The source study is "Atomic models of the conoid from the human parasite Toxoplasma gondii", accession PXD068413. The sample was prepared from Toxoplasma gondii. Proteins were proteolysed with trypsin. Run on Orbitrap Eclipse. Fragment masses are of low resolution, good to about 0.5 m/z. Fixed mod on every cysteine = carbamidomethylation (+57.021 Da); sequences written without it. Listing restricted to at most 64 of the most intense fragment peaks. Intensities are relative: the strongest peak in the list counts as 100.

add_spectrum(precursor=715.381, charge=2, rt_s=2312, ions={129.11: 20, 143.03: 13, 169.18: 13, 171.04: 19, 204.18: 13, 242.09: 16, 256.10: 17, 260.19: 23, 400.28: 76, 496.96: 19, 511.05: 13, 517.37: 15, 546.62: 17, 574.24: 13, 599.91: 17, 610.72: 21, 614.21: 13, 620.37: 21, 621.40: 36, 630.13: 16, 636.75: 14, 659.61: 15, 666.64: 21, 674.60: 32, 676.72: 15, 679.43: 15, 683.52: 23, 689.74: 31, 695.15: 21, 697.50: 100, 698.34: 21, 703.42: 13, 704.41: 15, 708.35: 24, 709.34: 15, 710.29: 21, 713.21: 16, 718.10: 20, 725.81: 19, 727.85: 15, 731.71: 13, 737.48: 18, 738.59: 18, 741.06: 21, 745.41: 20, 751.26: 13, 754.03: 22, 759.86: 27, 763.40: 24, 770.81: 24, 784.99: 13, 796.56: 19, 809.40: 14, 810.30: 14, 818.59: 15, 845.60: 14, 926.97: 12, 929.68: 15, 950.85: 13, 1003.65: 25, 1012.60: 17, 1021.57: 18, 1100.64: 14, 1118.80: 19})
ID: TSAASSEVPTVPVGK
Assignment confidence: 99%
Calculated mass: 1428.7460 Da; Intensity explained: 29%; Backbone bonds with an ion: 7 of 14; Protein match: Uncharacterized protein (TGME49_234250, S8ETW5); Taxon: Toxoplasma gondii
Assignments: y1-H2O at 129.11, b2-H2O at 171.04, y2 at 204.18, b3-H2O at 242.09, b3 at 260.19, y4 at 400.28, y13^2 at 621.40, y7-H2O at 679.43, y7 at 697.50, y7 isotope at 698.34, y8 at 796.56, y10 at 1012.60